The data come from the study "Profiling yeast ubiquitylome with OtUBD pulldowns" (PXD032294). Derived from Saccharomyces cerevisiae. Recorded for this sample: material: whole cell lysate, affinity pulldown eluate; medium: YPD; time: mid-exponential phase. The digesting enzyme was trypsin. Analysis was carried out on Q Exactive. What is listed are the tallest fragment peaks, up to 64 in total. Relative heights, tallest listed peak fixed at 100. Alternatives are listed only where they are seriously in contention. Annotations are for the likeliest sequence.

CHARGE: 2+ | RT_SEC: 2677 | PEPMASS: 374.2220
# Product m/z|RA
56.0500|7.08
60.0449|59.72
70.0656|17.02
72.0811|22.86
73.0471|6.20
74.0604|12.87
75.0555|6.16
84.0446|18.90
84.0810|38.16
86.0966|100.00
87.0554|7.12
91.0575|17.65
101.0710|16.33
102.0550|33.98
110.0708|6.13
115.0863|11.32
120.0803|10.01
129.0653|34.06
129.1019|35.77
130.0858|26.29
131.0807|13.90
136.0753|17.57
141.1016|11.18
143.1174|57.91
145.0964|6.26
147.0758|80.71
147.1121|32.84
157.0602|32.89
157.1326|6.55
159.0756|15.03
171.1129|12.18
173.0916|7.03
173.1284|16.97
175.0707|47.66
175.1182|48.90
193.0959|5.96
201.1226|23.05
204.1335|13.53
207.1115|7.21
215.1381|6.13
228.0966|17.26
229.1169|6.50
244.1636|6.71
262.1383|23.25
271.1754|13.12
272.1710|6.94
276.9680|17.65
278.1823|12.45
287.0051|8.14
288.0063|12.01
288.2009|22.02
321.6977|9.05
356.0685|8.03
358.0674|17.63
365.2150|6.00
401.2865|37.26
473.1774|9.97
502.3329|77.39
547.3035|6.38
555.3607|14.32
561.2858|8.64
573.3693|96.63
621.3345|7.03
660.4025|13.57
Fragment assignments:
- 86.0966: immonium L/I
- 573.3693: y5
- 147.0758: a2
- 502.3329: y4
- 60.0449: a1
- 175.1182: y1
- 175.0707: b2
- 401.2865: y3
- 157.0602: b2-H2O
- 288.2009: y2
- 228.0966: b3-H2O
- 159.0756: SA internal
- 555.3607: y5-H2O
- 131.0807: SA-CO internal
- 660.4025: y6
- 271.1754: y2-NH3
- 74.0604: immonium T
- 278.1823: y5-H2O++
- 321.6977: y6-H2O++
- 173.0916: AT internal
- 145.0964: AT-CO internal
- 215.1381: TL internal
- 365.2150: parent-H2O++
Proposed peptide: SSATLLR
Conf.: 0.99
Elemental formula: C31H58N10O11; Calculated mass: 746.4287 Da; Backbone bonds with an ion: 6 of 6; Protein: Peptidyl-tRNA hydrolase 2 (PTH2, P34222); Protein positions: 40-46; Measured neutral mass: 746.429 Da